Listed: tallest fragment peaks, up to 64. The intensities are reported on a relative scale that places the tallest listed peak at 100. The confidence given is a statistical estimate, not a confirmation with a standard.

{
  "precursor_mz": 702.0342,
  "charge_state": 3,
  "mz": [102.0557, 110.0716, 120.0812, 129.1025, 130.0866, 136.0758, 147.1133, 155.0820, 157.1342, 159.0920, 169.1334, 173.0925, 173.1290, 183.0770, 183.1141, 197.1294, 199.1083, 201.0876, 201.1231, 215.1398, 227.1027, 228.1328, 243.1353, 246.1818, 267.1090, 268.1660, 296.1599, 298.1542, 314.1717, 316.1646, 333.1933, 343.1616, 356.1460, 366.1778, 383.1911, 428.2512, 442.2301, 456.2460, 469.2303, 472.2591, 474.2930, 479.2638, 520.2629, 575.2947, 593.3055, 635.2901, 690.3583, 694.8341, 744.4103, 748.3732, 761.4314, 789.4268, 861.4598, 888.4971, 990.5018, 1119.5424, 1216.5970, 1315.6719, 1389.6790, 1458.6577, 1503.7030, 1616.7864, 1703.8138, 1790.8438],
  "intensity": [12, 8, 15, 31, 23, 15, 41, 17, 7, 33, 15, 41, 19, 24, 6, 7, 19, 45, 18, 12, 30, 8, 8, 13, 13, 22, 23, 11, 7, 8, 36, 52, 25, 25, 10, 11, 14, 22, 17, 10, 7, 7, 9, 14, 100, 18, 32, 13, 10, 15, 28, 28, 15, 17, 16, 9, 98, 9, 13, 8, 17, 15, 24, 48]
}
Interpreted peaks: 102.0557 [a1]; 110.0716 [immonium H]; 129.1025 [y1-H2O]; 130.0866 [y1-NH3]; 147.1133 [y1]; 267.1090 [b2]; 356.1460 [internal-PEE]; 366.1778 [b3]; 469.2303 [internal-PEEL]; 479.2638 [b4]; 520.2629 [y4]; 575.2947 [b5-H2O]; 593.3055 [b5]; 635.2901 [y5]; 690.3583 [b6]; 748.3732 [y6]; 761.4314 [a7]; 789.4268 [b7]; 861.4598 [y7]; 888.4971 [b8]; 990.5018 [y8]; 1119.5424 [y9]; 1216.5970 [y10]; 1315.6719 [y11]
Leading candidate: EHVINPVVPEELIDEE(+14.02)TK
Chance of being right: 45%
Next best: EHVINPVVPEELIDE(+14.02)ETK (45%)
Same sequence; the site is what is uncertain.

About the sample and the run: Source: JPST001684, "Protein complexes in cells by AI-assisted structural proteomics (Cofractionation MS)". Organism(s): Bacillus subtilis subsp. subtilis str. 168. Sample details: strain: 168. Cleaved with trypsin. Run on Q Exactive.